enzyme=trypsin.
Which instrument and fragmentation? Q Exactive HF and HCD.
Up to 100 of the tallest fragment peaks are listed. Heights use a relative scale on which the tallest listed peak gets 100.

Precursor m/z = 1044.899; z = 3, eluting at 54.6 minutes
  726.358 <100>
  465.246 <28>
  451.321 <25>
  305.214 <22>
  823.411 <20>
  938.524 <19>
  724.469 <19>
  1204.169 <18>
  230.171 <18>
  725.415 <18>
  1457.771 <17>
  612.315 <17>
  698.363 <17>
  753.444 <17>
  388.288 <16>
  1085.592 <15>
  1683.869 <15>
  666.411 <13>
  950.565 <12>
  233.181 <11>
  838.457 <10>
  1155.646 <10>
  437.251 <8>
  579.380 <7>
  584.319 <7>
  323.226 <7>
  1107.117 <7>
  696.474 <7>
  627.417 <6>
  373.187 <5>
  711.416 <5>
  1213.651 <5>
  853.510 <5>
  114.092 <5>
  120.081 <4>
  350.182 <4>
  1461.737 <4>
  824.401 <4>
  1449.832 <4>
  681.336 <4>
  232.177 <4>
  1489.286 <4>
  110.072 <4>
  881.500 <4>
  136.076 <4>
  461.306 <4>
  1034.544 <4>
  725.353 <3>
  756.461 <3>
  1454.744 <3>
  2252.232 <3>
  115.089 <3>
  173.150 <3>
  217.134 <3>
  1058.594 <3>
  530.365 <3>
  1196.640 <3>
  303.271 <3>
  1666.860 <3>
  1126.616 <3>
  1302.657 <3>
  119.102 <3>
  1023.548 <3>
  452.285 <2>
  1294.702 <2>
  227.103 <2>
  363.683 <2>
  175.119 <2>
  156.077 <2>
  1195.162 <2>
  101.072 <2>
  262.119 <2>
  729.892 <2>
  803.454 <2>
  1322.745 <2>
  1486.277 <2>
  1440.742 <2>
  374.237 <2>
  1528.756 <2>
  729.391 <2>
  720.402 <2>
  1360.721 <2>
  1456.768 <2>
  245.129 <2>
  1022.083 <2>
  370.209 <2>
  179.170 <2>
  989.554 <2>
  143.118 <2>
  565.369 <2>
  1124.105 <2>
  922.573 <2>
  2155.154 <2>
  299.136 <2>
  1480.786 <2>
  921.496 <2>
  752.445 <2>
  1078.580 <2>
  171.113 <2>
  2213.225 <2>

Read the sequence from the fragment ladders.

The uncharged mass of the precursor at m/z 1044.899 (3+) is 3131.675 Da.

y ladder, starting at 19.018 for water plus a proton, read from the C-terminus:
y1 451.321: +432.303 = K(+304.21)
y2 579.380: +128.059 = Q
y3 666.411: +87.031 = S
y4 753.444: +87.033 = S
y5 881.500: +128.056 = Q
y6 938.524: +57.024 = G
y7 1085.592: +147.068 = F
y8 1213.651: +128.059 = Q
y9 1360.721: +147.070 = F
y10 1457.771: +97.050 = P
y12 1683.869: +226.098 = a mass that would fit E + P
y14 2213.225: +529.356 = a mass that would fit K(+304.21) + P
Difference between MH+ and the last y ion: 919.46 = an unresolved gap

With a proton (1.007) as the starting point, the b ladder from the N-terminus reads:
b1 465.246: +464.239 = C(+57.02) with the terminal +304.21
b2 612.315: +147.069 = F
b3 726.358: +114.043 = N
b4 823.411: +97.053 = P
b? 1449.832: +626.421 = an unresolved gap

Across the two ladders, b 823.411 to the complement of y 2213.225: 97.05 = P

Combined: [+304.2071]-C[+57.0215]FNPP{529.356}{226.098}PFQFGQSSQK[+304.2071]. These steps give only the mass of each gap.

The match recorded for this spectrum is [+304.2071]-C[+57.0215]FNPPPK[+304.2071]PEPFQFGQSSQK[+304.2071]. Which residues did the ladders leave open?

529.356: PK[+304.2071], 529.355 by calculation
226.098: PE, 226.095 by calculation
Calculated mass 3131.668 Da; observed 3131.675 Da.

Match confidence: 0.99
Explained peaks: 726.358 [b3], 465.246 [b1], 451.321 [y1], 305.214 [intact tag], 823.411 [b4], 938.524 [y6], 724.469 [int(PPPK[+304.2071])], 1204.169 [y16++], 725.415 [b7++], 1457.771 [y10], 612.315 [b2], 698.363 [a3], 753.444 [y4], 1085.592 [y7], 1683.869 [y12], 666.411 [y3], 950.565 [int(PPPK[+304.2071]PE)], 838.457 [b9++], 1155.646 [y15++], 437.251 [a1], 579.380 [y2], 584.319 [a2], 1107.117 [y14++], 627.417 [int(PPK[+304.2071])], 373.187 [int(PFQ)], 1213.651 [y8], 853.510 [int(PPK[+304.2071]PE)], 120.081 [immonium F], 1449.832 [b7], 881.500 [y5], 756.461 [int(PK[+304.2071]PE)], 217.134 [int(PF-CO)], 1058.594 [y13++], 530.365 [int(PK[+304.2071])], 227.103 [int(PE)], 1195.162 [y16-H2O++], 101.072 [immonium Q], 262.119 [int(FN)], 729.892 [y10++ 13C], 1440.742 [y10-NH3], 729.391 [y10++], 1360.721 [y9], 245.129 [int(PF)], 921.496 [y6-NH3], 2213.225 [y14]